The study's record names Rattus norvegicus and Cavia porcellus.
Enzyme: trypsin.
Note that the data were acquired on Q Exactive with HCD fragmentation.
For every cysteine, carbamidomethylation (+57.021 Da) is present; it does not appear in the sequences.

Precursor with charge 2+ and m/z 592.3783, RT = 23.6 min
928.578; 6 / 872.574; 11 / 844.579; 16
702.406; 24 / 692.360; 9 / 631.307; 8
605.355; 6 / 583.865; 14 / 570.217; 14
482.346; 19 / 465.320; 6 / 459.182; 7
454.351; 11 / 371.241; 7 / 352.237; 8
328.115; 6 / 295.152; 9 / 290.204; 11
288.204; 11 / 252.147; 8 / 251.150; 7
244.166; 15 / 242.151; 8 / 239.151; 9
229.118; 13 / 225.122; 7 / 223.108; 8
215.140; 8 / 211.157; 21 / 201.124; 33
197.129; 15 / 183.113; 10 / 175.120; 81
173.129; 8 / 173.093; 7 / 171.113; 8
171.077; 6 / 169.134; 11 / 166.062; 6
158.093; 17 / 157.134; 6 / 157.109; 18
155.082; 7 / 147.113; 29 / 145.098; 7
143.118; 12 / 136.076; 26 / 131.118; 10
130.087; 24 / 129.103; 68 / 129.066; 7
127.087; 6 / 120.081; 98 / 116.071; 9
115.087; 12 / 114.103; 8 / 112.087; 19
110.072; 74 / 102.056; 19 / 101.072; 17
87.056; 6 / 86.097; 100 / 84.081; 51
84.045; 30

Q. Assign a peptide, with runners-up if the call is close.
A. RVLLPPPVHR
How sure: high, 99%

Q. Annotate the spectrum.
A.
86.097: imm L/I
175.120: y_1
110.072: imm H
702.406: y_6
112.087: imm R-NH3
482.346: b_4
157.109: y_1-H2O
158.093: y_1-NH3
844.579: a_8
583.865: p-NH3 2+
454.351: a_4
290.204: b_5 2+
872.574: b_8
239.151: b_2-NH3
295.152: y_2-NH3
352.237: b_3-NH3
928.578: y_8
605.355: y_5
465.320: b_4-NH3

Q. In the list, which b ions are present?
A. b4, b5 and b8.

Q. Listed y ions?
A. y1, y5, y6 and y8.

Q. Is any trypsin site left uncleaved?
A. Missed cleavages: 1; C-terminal to R1.

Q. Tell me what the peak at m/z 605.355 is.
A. That's y_5 at m/z 605.355, in other words the last 5 residues (PPVHR), charge 1+.